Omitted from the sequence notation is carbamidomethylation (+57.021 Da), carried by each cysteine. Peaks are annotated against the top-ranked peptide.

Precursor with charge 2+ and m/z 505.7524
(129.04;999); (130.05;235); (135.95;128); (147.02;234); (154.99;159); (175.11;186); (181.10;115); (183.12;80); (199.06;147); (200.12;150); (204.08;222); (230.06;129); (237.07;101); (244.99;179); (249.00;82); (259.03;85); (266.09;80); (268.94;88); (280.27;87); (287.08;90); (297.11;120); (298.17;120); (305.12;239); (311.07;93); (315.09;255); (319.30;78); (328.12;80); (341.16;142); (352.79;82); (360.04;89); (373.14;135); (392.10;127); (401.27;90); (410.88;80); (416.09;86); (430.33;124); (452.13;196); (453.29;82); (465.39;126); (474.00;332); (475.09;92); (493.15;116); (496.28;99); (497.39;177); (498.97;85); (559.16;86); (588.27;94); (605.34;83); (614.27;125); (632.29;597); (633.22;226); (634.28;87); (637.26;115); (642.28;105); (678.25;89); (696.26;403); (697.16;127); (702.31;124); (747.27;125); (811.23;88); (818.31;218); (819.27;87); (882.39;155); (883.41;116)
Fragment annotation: 129.04 = y1-H2O; 147.02 = y1; 183.12 = b2-NH3; 200.12 = b2; 204.08 = y2; 287.08 = a3 or y3-H2O; 297.11 = b3-H2O; 298.17 = b3-NH3; 305.12 = y3; 315.09 = b3; 452.13 = y4; 453.29 = y4+i; 559.16 = b5; 678.25 = y6-H2O or a6; 696.26 = y6; 697.16 = y6+i; 811.23 = y7; 882.39 = y8
Proposed sequence: KADPM(+15.99)FTGK - confident
Modified residues: oxidation on M5
Elemental formula: C44H71N11O14S
Precursor mass error: -0.0 ppm
Order taken from the database: P4-M5

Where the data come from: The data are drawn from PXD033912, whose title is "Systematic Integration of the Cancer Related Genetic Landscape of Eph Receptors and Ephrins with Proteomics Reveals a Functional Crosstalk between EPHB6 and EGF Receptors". Origin (species): Homo sapiens. The instrument in this experiment was Orbitrap Fusion. MS2 resolution: low (0.5 m/z tolerance).